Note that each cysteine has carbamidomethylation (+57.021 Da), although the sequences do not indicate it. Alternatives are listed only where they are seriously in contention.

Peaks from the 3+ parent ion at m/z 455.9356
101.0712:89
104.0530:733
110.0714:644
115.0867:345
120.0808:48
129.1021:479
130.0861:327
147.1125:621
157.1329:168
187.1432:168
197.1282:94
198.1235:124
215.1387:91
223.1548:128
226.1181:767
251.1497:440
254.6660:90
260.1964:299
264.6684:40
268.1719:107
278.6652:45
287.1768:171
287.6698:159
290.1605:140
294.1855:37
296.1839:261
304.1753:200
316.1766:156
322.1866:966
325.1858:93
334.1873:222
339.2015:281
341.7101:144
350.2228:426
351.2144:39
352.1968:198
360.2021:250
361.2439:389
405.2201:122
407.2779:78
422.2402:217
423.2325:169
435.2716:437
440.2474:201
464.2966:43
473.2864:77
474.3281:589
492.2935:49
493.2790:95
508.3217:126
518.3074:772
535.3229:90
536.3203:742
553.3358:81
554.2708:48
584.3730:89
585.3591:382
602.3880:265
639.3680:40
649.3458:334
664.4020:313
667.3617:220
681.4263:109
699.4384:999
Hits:
1. AIHLTMPQLTLK (0.99)
Modified residues: none; Error: -0.0 ppm; Share of listed intensity explained: 81%; Bond coverage: 9 of 11; Measured neutral mass: 1364.785 Da
Fragment assignments: [(101.0712, "immonium Q"), (104.0530, "immonium M"), (110.0714, "immonium H"), (129.1021, "y1-H2O"), (130.0861, "y1-NH3"), (147.1125, "y1"), (157.1329, "a2"), (187.1432, "int. LT-CO"), (197.1282, "int. LT-H2O"), (198.1235, "int. PQ-CO"), (215.1387, "int. LT"), (223.1548, "int. IH-CO"), (226.1181, "int. PQ"), (251.1497, "int. IH"), (260.1964, "y2"), (304.1753, "b3-H2O"), (322.1866, "b3"), (334.1873, "int. HLT-H2O"), (339.2015, "int. PQL"), (341.7101, "y6-NH3 2+"), (350.2228, "y6 2+"), (352.1968, "int. HLT"), (361.2439, "y3"), (407.2779, "a4"), (435.2716, "b4"), (440.2474, "int. PQLT"), (474.3281, "y4"), (508.3217, "a5"), (518.3074, "b5-H2O"), (536.3203, "b5"), (553.3358, "int. PQLTL"), (584.3730, "y5-H2O"), (585.3591, "y5-NH3"), (602.3880, "y5"), (639.3680, "y11-NH3 2+"), (649.3458, "b6-H2O"), (667.3617, "b6"), (681.4263, "y6-H2O"), (699.4384, "y6")]

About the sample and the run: The protease used was trypsin.